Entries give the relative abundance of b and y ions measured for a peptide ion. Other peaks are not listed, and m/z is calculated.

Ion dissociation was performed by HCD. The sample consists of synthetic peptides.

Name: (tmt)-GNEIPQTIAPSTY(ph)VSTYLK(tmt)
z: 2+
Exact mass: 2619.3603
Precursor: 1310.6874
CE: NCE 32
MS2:
  287.192   2 = b1
  376.276   22 = y1
  401.235   4 = b2
  489.360   10 = y2
  530.277   50 = b3
  643.361   100 = b4
  652.423   9 = y3
  734.370   2 = y10^2+
  740.414   2 = b5
  753.471   5 = y4
  840.503   12 = y5
  868.473   10 = b6
  939.571   4 = y6
  969.520   13 = b7
  989.510   5 = y15^2+
  1082.604   26 = b8
  1153.641   36 = b9
  1182.601   3 = y7
  1283.649   2 = y8
  1370.681   7 = y9
  1467.733   33 = y10
  1538.771   18 = y11
  1651.855   4 = y12
  1752.902   3 = y13
  1780.872   1 = b14
  1978.014   16 = y15
END

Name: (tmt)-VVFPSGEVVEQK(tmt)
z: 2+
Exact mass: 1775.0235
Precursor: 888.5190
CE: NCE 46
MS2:
  329.239   100 = b1
  376.276   17 = y1
  428.307   49 = b2
  504.334   11 = y2
  575.375   15 = b3
  633.377   8 = y3
  732.445   5 = y4
  759.460   1 = b5
  816.482   2 = b6
  831.514   2 = y5
  945.524   4 = b7
  1201.663   1 = y9
END

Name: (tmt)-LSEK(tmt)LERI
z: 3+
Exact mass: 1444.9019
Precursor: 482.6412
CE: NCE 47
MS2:
  132.102   9 = y1
  288.203   43 = y2
  343.254   54 = b1
  417.246   22 = y3
  430.286   41 = b2
  444.297   8 = y5^2+
  458.797   100 = b4^2+
  515.339   20 = b5^2+
  530.330   10 = y4
  552.335   24 = y7^2+
  559.329   51 = b3
  579.860   32 = b6^2+
  1103.662   3 = y7
END

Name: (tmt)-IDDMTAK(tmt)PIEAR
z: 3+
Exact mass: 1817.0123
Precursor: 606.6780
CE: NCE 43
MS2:
  175.119   53 = y1
  246.156   100 = y2
  343.254   13 = b1
  375.199   5 = y3
  458.281   27 = b2
  471.800   4 = y6^2+
  488.283   3 = y4
  507.319   3 = y7^2+
  557.843   3 = y8^2+
  573.308   64 = b3
  585.336   34 = y5
  617.349   37 = b7^2+
  623.363   19 = y9^2+
  665.876   2 = b8^2+
  680.876   10 = y10^2+
  704.349   14 = b4
  722.418   5 = b9^2+
  738.390   7 = y11^2+
  786.939   5 = b10^2+
  805.396   12 = b5
  822.458   6 = b11^2+
  876.433   11 = b6
  942.593   3 = y6
  1013.630   4 = y7
  1114.678   4 = y8
  1245.719   2 = y9
  1360.746   1 = y10
  1475.773   3 = y11
END

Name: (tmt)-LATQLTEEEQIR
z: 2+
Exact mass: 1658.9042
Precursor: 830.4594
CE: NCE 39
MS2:
  175.119   70 = y1
  288.203   11 = y2
  343.254   100 = b1
  414.291   64 = b2
  416.262   44 = y3
  515.339   35 = b3
  545.304   42 = y4
  643.398   63 = b4
  674.347   34 = y5
  756.482   43 = b5
  803.389   13 = y6
  857.529   23 = b6
  904.437   26 = y7
  986.572   22 = b7
  1017.521   22 = y8
  1115.615   20 = b8
  1145.580   16 = y9
  1244.657   17 = b9
  1246.627   29 = y10
  1317.664   44 = y11
  1372.716   7 = b10
END

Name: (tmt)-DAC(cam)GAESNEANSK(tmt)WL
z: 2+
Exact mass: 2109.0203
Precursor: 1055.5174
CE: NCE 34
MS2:
  345.197   100 = b1
  416.234   39 = b2
  576.265   34 = b3
  633.286   32 = b4
  675.439   26 = y3
  704.323   35 = b5
  762.471   26 = y4
  833.366   44 = b6
  876.514   23 = y5
  883.422   17 = y14^2+
  896.930   52 = b13^2+
  920.398   13 = b7
  947.551   23 = y6
  989.970   20 = b14^2+
  1034.441   18 = b8
  1076.594   10 = y7
  1163.484   24 = b9
  1190.637   8 = y8
  1234.521   15 = b10
  1277.669   16 = y9
  1348.564   13 = b11
  1406.711   8 = y10
  1435.596   9 = b12
  1477.748   3 = y11
  1534.770   7 = y12
  1694.801   4 = y13
  1765.838   7 = y14
END